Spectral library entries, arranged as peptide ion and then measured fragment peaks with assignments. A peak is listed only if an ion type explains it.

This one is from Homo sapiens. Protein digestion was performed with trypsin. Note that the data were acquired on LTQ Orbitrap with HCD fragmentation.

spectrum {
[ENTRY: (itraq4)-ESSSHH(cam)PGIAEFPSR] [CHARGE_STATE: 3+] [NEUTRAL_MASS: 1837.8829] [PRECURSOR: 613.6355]
m/z,Relative intensity,ion
110.071,45,imm(H)
120.081,27,imm(F)
145.109,47,tag ion
155.081,21,int. PG
158.092,22,y1-NH3
175.119,43,y1
246.157,17,a1
274.152,20,b1
359.203,29,y3
361.183,13,b2
430.204,15,b3-H2O
433.697,83,b6++
489.246,15,y4-NH3
506.272,100,y4
510.734,24,b8++
517.236,18,b4-H2O
567.276,22,b9++
567.780,27,b9++ isotope
584.298,26,y10++
584.798,30,y10++ isotope
602.793,14,b10++
607.963,49,parent-NH3+++
635.314,25,y5
644.309,19,y11-NH3++
654.293,21,b5-H2O
667.316,37,b11++
672.306,21,b5
706.352,70,y6
783.376,15,y14++
973.509,25,y9
974.512,27,y9 isotope
}
ID confidence: strong

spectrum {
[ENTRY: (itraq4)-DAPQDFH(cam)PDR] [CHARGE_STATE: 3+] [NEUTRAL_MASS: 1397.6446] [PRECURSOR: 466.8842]
m/z,Relative intensity,ion
120.081,8,imm(F)
145.108,15,tag ion
158.092,9,y1-NH3
175.119,73,y1
260.139,15,b1
331.176,9,b2
341.146,8,int. PQD
364.678,7,y5++
369.188,5,y3-H2O
370.171,6,y3-NH3
387.199,100,y3
412.182,3,int. APQD
428.229,3,b3
556.286,9,b4
581.279,13,y4
671.314,50,b5
728.348,7,y5
818.381,5,b6
}
ID confidence: strong